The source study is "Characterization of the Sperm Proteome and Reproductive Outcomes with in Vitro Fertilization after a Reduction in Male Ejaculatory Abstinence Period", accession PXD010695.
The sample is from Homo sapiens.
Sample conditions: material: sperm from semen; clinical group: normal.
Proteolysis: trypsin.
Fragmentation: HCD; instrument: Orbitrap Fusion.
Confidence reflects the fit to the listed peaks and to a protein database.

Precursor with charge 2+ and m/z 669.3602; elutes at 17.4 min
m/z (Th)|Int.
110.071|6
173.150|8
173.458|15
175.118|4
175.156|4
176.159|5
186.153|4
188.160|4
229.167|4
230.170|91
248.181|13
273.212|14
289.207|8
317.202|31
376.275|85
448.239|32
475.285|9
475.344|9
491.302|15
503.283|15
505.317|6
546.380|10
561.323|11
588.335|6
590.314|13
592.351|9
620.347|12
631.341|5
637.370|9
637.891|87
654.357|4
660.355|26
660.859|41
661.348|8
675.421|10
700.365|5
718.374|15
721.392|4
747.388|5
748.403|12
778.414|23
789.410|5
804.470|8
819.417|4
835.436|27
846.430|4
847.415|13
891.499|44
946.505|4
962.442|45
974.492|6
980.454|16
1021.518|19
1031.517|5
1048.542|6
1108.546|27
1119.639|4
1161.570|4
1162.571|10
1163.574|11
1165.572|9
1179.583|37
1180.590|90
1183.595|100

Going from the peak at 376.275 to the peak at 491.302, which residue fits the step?
A gap of 115.027 fits aspartate (D), residue mass 115.027.

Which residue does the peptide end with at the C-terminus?
Residue: lysine (K).

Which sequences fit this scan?
[TMT6plex]-SWSQEDK[TMT6plex] - 99%

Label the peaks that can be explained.
230.170: cleaved tag, 289.207: a1, 317.202: b1, 376.275: y1, 475.285: a2, 491.302: y2, 503.283: b2, 590.314: b3, 620.347: y3, 660.355: parent-H2O++, 660.859: parent-H2O++ M+1, 700.365: b4-H2O, 718.374: b4, 748.403: y4, 819.417: a5, 835.436: y5, 847.415: b5, 962.442: b6, 1021.518: y6